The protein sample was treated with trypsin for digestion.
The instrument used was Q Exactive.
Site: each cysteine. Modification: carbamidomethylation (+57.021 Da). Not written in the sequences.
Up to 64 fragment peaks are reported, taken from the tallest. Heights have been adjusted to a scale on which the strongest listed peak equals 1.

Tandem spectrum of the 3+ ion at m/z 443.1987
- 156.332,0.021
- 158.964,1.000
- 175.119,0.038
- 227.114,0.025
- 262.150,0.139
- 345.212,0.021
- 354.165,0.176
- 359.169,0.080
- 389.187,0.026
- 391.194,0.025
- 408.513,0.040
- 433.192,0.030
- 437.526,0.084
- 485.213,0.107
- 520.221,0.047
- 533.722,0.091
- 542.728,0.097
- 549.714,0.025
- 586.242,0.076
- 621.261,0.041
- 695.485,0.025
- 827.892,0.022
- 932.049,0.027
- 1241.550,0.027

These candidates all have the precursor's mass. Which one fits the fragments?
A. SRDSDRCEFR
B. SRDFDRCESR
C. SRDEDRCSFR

The answer is SRDFDRCESR, option B. Tally of matched b and y ions: 4 for A, 10 for B and 4 for C.

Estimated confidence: secure
Assigned peaks:
175.119  y1
227.114  b2-NH3
262.150  y2
354.165  y5++
359.169  b3
389.187  b6++
391.194  y3
437.526  p-NH3+++
485.213  y7++
533.722  b8++
542.728  y8++
621.261  b5